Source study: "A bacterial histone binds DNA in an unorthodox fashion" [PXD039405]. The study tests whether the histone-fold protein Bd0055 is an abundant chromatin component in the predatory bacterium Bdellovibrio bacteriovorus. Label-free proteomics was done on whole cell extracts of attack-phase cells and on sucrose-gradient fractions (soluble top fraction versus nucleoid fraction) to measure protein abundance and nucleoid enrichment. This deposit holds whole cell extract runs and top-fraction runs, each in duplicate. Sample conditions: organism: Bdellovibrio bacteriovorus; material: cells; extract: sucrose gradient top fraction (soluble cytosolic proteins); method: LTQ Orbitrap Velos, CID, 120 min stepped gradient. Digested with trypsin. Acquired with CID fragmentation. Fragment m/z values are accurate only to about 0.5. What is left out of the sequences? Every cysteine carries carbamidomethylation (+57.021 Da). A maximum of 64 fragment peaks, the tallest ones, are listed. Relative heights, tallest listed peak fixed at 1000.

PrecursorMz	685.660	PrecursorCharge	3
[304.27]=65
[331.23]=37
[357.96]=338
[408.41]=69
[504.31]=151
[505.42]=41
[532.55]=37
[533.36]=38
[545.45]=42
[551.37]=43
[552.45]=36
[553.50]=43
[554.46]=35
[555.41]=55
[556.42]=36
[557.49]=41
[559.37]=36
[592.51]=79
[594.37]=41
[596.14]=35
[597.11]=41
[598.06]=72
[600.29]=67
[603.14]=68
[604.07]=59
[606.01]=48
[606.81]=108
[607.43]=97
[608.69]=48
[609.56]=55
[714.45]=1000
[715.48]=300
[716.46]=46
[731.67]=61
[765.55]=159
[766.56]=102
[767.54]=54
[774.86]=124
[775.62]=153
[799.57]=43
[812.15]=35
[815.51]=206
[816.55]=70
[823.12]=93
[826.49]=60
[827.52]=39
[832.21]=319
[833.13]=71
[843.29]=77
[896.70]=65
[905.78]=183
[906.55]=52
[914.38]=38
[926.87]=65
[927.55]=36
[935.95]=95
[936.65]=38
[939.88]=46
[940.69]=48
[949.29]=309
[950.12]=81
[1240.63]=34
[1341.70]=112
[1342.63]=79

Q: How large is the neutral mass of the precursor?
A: The expression (m/z − 1.00728) × 3 evaluates to 2053.958 Da.

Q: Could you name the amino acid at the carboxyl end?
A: R, that is, arginine.

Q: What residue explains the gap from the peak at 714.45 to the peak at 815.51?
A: The distance between the peaks is 101.06, which fits the residue mass of threonine (T), 101.05.

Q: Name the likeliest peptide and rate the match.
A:
  ASSFNSDFRDLTPIAEER, probability 0.90

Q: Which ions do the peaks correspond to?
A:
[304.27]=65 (y2)
[331.23]=37 (?)
[357.96]=338 (y6^2+)
[408.41]=69 (?)
[504.31]=151 (y4)
[505.42]=41 (y4 iso1)
[532.55]=37 (?)
[533.36]=38 (?)
[545.45]=42 (?)
[551.37]=43 (?)
[552.45]=36 (?)
[553.50]=43 (?)
[554.46]=35 (?)
[555.41]=55 (?)
[556.42]=36 (?)
[557.49]=41 (?)
[559.37]=36 (?)
[592.51]=79 (?)
[594.37]=41 (b6)
[596.14]=35 (?)
[597.11]=41 (?)
[598.06]=72 (?)
[600.29]=67 (?)
[603.14]=68 (?)
[604.07]=59 (?)
[606.01]=48 (?)
[606.81]=108 (?)
[607.43]=97 (?)
[608.69]=48 (?)
[609.56]=55 (?)
[714.45]=1000 (y6)
[715.48]=300 (y6 iso1)
[716.46]=46 (?)
[731.67]=61 (y12^2+)
[765.55]=159 (?)
[766.56]=102 (?)
[767.54]=54 (?)
[774.86]=124 (y13^2+)
[775.62]=153 (?)
[799.57]=43 (?)
[812.15]=35 (b15^2+)
[815.51]=206 (y7)
[816.55]=70 (y7 iso1)
[823.12]=93 (y14-18^2+)
[826.49]=60 (?)
[827.52]=39 (?)
[832.21]=319 (y14^2+)
[833.13]=71 (?)
[843.29]=77 (?)
[896.70]=65 (?)
[905.78]=183 (y15^2+)
[906.55]=52 (?)
[914.38]=38 (?)
[926.87]=65 (?)
[927.55]=36 (?)
[935.95]=95 (?)
[936.65]=38 (?)
[939.88]=46 (?)
[940.69]=48 (?)
[949.29]=309 (y16^2+)
[950.12]=81 (?)
[1240.63]=34 (b11)
[1341.70]=112 (b12)
[1342.63]=79 (b12 iso1)

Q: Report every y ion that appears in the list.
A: y2, y4, y6, y7, y12, y13, y14, y15 and y16.